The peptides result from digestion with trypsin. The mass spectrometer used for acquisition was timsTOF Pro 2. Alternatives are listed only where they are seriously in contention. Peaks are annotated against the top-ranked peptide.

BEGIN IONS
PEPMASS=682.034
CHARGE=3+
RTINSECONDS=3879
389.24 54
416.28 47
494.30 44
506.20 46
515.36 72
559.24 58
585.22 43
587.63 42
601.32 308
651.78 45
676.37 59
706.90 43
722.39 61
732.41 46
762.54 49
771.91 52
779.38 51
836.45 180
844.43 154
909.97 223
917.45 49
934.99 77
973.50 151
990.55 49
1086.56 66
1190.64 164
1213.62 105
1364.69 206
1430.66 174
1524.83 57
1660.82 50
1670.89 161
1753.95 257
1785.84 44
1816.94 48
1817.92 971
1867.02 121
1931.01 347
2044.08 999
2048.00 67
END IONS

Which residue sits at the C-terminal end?
Lysine (K).

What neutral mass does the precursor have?
Taking the proton mass 1.00728 off the m/z and then multiplying by 3 gives 2043.080 Da.

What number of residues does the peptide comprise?
It contains 17 residues.

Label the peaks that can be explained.
y3 +LEK (389.24); y5 +PD (601.32); y7 +KD (844.43); y8 +E (973.50); y9 +L (1086.56); y12(2+) +VVK (706.90); y14 +EE (1670.89); y15 +M[+15.9949] (1817.92); y16 +I (1931.01); b12(2+) (722.39); y13-NH3 (1524.83); parent-NH3(3+) (676.37); parent (2044.08)

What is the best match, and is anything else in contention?
#1 IIM[+15.9949]EEVVKLEKDPDLEK (confident)

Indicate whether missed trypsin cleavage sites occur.
Yes, 2; the enzyme did not cut after K8 and K11.

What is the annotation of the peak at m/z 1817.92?
The m/z 1817.92 peak is y15, meaning the last 15 residues (MEEVVKLEKDPDLEK), charge 1+.

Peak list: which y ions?
y3, y5, y7, y8, y9, y12, y14, y15 and y16.